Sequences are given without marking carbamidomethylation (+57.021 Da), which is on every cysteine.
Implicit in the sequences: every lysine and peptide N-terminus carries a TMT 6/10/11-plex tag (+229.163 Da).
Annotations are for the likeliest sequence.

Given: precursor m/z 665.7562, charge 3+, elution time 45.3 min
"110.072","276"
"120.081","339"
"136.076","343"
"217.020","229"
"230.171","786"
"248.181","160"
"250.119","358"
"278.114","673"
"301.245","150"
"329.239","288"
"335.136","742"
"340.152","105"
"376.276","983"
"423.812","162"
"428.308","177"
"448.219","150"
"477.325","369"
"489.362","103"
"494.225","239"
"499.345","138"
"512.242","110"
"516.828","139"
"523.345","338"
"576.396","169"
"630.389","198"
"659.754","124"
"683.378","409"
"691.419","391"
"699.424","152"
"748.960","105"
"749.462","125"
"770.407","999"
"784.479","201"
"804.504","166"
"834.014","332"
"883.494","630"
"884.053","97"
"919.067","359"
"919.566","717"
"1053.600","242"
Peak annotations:
120.081,imm(F)
230.171,intact tag
301.245,a1
329.239,b1
376.276,y1
423.812,y3²⁺
428.308,b2
499.345,b3
659.754,parent-H2O³⁺
748.960,y9²⁺
749.462,y9²⁺ iso1
784.479,y10²⁺
834.014,y11²⁺
Possible sequences:
1. VVAFSSVTELKK, probable
Monoisotopic mass: 1994.2384 Da; Precursor error: +4.2 ppm; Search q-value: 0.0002; Protein match: ATP-dependent 6-phosphofructokinase, liver type (Pfkl, P30835); Observed mass: 1994.247 Da; Order taken from the database: F4-E9, L10-K11

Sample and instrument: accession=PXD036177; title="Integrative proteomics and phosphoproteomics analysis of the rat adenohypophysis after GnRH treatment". Organism of origin: Rattus norvegicus. Recorded for this sample: material: adenohypophysis; multiplexed conditions: negative control and GnRH (gonadorelin) treated. The digestion used trypsin. Acquisition: HCD on Q Exactive HF.